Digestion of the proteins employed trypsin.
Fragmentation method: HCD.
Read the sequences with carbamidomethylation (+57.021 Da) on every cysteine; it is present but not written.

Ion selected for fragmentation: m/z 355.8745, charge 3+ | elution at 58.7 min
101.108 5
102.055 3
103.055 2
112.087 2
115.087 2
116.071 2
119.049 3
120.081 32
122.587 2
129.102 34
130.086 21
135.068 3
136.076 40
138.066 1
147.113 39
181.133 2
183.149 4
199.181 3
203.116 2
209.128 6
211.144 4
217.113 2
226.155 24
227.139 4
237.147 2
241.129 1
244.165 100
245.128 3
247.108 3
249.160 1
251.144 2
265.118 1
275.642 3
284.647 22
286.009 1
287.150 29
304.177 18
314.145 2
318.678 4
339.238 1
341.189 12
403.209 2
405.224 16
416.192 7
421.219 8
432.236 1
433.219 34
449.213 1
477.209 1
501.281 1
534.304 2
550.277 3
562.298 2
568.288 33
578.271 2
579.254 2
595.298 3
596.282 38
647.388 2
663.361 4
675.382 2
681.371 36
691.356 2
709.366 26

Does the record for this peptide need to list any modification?
None to report.

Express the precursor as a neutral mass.
Subtract 1.00728 from the m/z and multiply the result by 3: 1064.602 Da.

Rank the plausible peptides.
1. FREYLIPK | 0.99

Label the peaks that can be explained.
244.17 is y2; 136.08 is imm Y; 147.11 is y1; 596.28 is b4; 681.37 is a5; 129.10 is y1-18; 433.22 is b3; 568.29 is a4; 120.08 is imm F; 287.15 is b2-17; 709.37 is b5; 226.16 is y2-18; 130.09 is y1-17; 304.18 is b2; 405.22 is a3; 416.19 is b3-17; 101.11 is imm K; 211.14 is int. IP; 227.14 is y2-17; 183.15 is int. IP-28; 102.06 is imm E; 691.36 is b5-18; 578.27 is b4-18; 562.30 is int. REYL; 122.59 is y2^2; 579.25 is b4-17; 112.09 is imm R-17; 217.11 is b3^2; 339.24 is y3-18; 449.21 is int. REY

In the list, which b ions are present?
b2, b3, b4 and b5.